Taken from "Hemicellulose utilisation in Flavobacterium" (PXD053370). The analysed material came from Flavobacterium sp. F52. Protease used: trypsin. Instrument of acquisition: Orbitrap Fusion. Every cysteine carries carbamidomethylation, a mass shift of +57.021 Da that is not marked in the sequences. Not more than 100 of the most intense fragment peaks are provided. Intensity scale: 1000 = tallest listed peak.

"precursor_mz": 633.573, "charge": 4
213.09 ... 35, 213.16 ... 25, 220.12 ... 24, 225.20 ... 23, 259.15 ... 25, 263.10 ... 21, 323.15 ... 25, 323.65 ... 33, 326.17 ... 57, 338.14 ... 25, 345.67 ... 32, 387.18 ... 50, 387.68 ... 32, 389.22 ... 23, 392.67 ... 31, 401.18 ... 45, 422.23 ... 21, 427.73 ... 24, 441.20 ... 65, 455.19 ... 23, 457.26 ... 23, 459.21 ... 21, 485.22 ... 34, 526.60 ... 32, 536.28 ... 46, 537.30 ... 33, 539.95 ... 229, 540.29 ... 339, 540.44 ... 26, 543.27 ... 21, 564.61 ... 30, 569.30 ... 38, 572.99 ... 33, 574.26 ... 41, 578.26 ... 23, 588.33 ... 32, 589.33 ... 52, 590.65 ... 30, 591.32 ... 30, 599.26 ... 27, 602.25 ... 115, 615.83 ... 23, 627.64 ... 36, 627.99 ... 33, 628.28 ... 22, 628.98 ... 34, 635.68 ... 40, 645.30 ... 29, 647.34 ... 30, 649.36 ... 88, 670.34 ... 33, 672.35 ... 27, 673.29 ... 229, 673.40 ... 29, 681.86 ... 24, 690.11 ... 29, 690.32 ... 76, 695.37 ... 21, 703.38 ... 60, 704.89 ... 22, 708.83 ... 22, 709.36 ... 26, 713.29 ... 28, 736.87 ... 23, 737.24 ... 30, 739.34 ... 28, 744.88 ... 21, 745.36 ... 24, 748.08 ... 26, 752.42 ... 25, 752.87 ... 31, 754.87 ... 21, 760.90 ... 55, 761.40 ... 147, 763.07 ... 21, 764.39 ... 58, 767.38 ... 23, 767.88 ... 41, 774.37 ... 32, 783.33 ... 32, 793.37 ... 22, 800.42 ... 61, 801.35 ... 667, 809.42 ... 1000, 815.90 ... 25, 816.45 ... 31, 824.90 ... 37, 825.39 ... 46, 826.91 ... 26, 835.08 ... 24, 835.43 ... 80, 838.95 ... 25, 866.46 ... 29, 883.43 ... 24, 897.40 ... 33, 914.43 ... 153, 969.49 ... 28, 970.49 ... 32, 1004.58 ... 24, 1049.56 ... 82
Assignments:
389.22: y3 +NQK
536.28: y4 +F
649.36: y5 +L
764.39: y6 +D
835.43: y7 +A
1049.56: y9 +TL
589.33: y10++ +K
703.38: y12++ +ID
760.90: y13++ +D
809.42: y14++ +P
539.95: y14+++
455.19: b4
602.25: b5 +F
673.29: b6 +A
801.35: b7 +Q
401.18: b7++
914.43: b8 +I
800.42: y14-H2O++
783.33: b7-H2O
392.67: b7-NH3++
897.40: b8-NH3
574.26: a5
670.34: PDIDKT internal
540.29: y14+++ iso1
Peptide call: TTHDFAQIPDIDKTLADLFNQK (0.99)
Chemical formula: C113H175N29O37 | Cleavages seen: 14 of 21 | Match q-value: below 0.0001 | Neutral mass: 2530.263 Da | Order taken from the database: T1-D4, I11-D12, T14-L15, N20-K22